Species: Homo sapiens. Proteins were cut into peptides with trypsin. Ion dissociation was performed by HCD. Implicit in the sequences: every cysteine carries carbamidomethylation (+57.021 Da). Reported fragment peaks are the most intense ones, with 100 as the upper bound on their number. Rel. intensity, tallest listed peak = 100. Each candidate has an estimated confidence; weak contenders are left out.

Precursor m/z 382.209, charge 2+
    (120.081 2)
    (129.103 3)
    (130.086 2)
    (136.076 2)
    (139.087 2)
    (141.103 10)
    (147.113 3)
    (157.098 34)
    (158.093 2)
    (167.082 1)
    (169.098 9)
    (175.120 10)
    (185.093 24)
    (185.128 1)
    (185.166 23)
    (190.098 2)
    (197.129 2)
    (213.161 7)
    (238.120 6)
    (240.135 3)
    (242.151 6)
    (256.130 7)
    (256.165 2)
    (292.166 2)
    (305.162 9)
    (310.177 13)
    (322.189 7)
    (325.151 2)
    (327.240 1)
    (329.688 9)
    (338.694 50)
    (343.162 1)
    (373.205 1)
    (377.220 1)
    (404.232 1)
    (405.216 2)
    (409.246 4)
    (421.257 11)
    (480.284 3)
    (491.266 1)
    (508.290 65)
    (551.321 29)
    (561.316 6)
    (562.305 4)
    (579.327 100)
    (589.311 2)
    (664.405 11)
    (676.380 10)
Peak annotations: 175.120 -> y1 +R; 322.189 -> y2 +F; 421.257 -> y3 +V; 508.290 -> y4 +S; 579.327 -> y5 +A; 676.380 -> y6 +P; 338.694 -> y6^2; 185.093 -> b2 +SP; 256.130 -> b3 +A; 343.162 -> b4 +S; 158.093 -> y1-NH3; 305.162 -> y2-NH3; 404.232 -> y3-NH3; 491.266 -> y4-NH3; 561.316 -> y5-H2O; 562.305 -> y5-NH3; 329.688 -> y6-H2O^2; 167.082 -> b2-H2O; 238.120 -> b3-H2O; 325.151 -> b4-H2O; 157.098 -> a2; 373.205 -> prec-H2O^2; 141.103 -> int(PA-CO); 169.098 -> int(PA); 405.216 -> int(ASVF); 120.081 -> imm F
Sequences that fit:
1. SPASVFR - 0.99
PTMs: none; Intensity explained: 76%; Bonds covered: 6 of 6; Protein's organism: Homo sapiens